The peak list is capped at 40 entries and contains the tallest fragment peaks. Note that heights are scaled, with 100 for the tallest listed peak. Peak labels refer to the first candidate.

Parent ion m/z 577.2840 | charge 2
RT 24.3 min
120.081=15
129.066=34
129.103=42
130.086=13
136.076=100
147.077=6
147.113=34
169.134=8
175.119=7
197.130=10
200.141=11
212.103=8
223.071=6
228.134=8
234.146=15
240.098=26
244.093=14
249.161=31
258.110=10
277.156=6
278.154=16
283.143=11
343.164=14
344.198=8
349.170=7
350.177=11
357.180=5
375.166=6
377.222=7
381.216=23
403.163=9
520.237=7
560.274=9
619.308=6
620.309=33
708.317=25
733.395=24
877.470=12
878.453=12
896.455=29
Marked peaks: 147.113 is y1 +K, 278.154 is y2 +M, 377.222 is y3 +V, 620.309 is y5 +NE, 733.395 is y6 +I, 896.455 is y7 +Y, 258.110 is b2 +EQ, 129.103 is y1-H2O, 130.086 is y1-NH3, 878.453 is y7-H2O, 240.098 is b2-H2O, 403.163 is b3-H2O, 200.141 is int. IN-CO, 228.134 is int. IN, 244.093 is int. NE, 249.161 is int. YI-CO, 277.156 is int. YI, 343.164 is int. NEV, 357.180 is int. INE, 520.237 is int. YINE, 136.076 is imm. Y
Peptide: EQYINEVMK (confidence 99%)
Error: +4.3 ppm | Order taken from the database: E1-Q2, N5-E6

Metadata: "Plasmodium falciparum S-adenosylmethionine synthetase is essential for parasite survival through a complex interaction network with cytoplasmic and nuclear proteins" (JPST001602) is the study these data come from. Conditions of this sample: organism: Plasmodium falciparum; strain: NF54; extract: streptavidin pull-down of biotinylated proteins; method: nanoLC-MS/MS Orbitrap Exploris 480 DDA positive mode. Peptides were produced with trypsin as the protease. The fragments were produced by HCD.